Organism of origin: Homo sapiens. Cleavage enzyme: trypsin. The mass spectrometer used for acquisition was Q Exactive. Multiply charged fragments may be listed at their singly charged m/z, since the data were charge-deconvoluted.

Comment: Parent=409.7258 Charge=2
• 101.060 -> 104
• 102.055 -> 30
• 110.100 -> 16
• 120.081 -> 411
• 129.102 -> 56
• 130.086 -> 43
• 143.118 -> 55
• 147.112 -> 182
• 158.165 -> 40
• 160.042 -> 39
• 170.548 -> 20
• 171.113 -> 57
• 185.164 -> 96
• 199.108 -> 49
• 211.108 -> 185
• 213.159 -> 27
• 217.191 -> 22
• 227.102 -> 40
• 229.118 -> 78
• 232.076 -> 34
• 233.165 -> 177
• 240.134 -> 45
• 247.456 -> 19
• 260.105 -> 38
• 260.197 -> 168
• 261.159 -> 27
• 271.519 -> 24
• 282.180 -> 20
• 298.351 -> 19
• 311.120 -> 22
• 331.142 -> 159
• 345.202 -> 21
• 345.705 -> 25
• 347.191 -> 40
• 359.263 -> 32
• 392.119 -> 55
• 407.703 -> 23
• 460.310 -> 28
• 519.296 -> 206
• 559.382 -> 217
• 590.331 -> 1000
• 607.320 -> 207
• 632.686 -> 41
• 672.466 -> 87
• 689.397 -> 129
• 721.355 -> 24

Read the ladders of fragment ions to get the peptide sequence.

With m/z 409.7258 and charge 2+, the precursor has a neutral mass of 817.437 Da.

y series, reading in from the C-terminus, initial value water plus a proton (19.018):
y1 147.112: +128.094 = K
y2 260.197: +113.085 = L/I
y3 359.263: +99.066 = V
y4 519.296: +160.033 = C(+57.02)
y5 590.331: +71.035 = A
y6 689.397: +99.066 = V
Gap between the last y ion and the whole peptide (MH+): 129.05 = possibly E

Reading, N- to C-terminus: [gap 129.05]VAC[Carbamidomethyl]VLK (unresolved stretches are given as masses). L stands for leucine or isoleucine, which have the same mass.

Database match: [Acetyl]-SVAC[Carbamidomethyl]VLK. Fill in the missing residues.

129.05: [Acetyl]-S, 129.043 by calculation
The peptide's calculated mass is 817.437 Da.

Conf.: very high, 99%
Peaks accounted for: {"a1": 102.06, "y1-H2O": 129.10, "y1-NH3": 130.09, "int. VA-CO": 143.12, "y1": 147.11, "int. VA": 171.11, "int. VL-CO": 185.16, "b2-H2O": 211.11, "int. VL": 213.16, "b2": 229.12, "int. AC[Carbamidomethyl]": 232.08, "int. C[Carbamidomethyl]V": 260.11, "y2": 260.20, "int. VAC[Carbamidomethyl]": 331.14, "y6++": 345.20, "y3": 359.26, "y4": 519.30, "y5": 590.33, "y6": 689.40}